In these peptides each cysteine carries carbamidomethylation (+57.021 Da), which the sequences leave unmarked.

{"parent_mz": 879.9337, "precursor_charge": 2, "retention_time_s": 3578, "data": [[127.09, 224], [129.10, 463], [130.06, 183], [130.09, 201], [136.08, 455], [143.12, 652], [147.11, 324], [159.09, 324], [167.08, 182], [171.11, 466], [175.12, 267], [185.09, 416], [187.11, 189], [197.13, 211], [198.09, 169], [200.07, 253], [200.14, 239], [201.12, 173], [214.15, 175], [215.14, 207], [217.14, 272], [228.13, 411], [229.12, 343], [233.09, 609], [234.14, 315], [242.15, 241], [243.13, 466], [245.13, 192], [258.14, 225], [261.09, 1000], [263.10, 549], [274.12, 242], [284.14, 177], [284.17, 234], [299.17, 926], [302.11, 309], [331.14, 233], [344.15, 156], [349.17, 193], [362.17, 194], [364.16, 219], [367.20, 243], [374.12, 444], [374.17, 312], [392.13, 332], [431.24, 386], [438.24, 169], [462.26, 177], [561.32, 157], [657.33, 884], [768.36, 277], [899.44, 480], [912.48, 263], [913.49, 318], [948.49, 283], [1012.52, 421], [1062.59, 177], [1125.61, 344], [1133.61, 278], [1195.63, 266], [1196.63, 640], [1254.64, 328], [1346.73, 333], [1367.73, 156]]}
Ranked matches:
#1 EMMLELINQPEHFK - 99%
Modified residues: none; Elemental formula: C78H123N19O23S2; Matched intensity: 34%; Species: Escherichia coli; Stretches of unproven order: E1-M2, N8-Q9, P10-E11, H12-F13
Ions assigned: 129.10 [y1-H2O], 130.09 [y1-NH3], 147.11 [y1], 233.09 [a2], 261.09 [b2], 364.16 [internal PEH], 374.12 [b3-H2O], 374.17 [internal MLE], 392.13 [b3], 431.24 [y3], 657.33 [y5], 768.36 [y6-NH3], 899.44 [y7], 1012.52 [y8], 1125.61 [y9], 1254.64 [y10], 1367.73 [y11]

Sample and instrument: Organism: Escherichia coli. Proteins were cut into peptides with trypsin. Spectra were acquired by HCD fragmentation; the instrument was Q Exactive.